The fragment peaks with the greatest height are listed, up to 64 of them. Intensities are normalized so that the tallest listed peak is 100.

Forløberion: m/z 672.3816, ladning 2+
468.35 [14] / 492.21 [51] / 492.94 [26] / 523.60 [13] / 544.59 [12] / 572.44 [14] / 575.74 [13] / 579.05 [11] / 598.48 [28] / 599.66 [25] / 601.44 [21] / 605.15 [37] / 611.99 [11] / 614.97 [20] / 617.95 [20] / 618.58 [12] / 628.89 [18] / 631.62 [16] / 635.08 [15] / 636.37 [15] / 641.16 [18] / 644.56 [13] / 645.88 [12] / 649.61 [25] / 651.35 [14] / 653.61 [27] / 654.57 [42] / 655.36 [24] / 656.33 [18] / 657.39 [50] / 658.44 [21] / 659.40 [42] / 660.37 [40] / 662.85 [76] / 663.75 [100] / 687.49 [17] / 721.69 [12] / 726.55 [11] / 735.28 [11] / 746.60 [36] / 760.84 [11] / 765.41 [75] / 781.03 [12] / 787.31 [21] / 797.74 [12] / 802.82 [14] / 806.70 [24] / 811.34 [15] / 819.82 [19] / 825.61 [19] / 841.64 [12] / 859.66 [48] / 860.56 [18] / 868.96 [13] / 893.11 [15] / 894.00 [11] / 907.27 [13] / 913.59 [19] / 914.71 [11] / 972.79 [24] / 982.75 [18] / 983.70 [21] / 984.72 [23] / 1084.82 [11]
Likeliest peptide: GSNLLLDNSGILK, probability 50%; or GSNLLIDNSGILK, probability 50%
Observed mass: 1342.749 Da
Matched peaks, assuming the first: [(631.62, "y6"), (746.60, "y7"), (859.66, "y8"), (972.79, "y9"), (598.48, "b6"), (1084.82, "b11"), (468.35, "b5-NH3"), (663.75, "prec-H2O^2+"), (860.56, "y8 iso1")]

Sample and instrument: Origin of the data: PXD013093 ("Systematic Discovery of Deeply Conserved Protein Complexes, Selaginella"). The origin of the sample is Selaginella moellendorffii. Sample conditions: run type: fraction series; material: green tissue; extract: native protein extract, size exclusion chromatography; fraction: SEC fraction 04. Peptides were generated by digestion with trypsin. Data were collected on Orbitrap Fusion Lumos. Fragments were measured at unit resolution, so match them within 0.5 m/z.